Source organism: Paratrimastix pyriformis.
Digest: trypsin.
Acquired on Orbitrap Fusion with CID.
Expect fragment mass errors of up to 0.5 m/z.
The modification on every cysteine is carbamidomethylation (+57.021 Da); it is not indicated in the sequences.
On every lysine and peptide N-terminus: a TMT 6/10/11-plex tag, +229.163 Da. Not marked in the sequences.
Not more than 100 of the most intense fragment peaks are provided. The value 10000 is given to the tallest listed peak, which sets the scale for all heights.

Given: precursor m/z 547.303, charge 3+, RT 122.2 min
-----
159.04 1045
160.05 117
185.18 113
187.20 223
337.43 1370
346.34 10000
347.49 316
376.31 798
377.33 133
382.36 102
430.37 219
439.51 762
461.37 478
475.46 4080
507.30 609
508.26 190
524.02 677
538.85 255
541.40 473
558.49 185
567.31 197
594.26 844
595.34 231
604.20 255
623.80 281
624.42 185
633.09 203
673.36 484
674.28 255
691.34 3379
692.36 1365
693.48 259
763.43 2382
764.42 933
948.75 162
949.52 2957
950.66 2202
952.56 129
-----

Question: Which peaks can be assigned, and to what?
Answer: {"346.34": "y4^2", "475.46": "b6^2", "691.34": "y4", "949.52": "b6", "763.43": "b5", "950.66": "b6 M+1", "159.04": "immonium W", "764.42": "b5 M+1", "594.26": "y3", "376.31": "y1", "439.51": "y5^2", "524.02": "b7^2", "507.30": "y2", "673.36": "y4-18", "541.40": "precursor-18^3", "623.80": "b9-18^2", "674.28": "y4-18 M+1", "595.34": "y3 M+1", "430.37": "y5-18^2", "633.09": "b9^2", "508.26": "y2 M+1", "377.33": "y1 M+1"}

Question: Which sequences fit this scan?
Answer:
1. VSFEAWPSMK, confident

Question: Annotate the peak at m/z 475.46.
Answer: The peak at m/z 475.46 belongs to b6^2, i.e. the first 6 residues (VSFEAW), charge 2+.

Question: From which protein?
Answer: peptidylprolyl isomerase (PAPYR_7939, A0ABQ8UD62), residues 37 to 46.

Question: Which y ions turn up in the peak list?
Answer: y1, y2, y3, y4 and y5.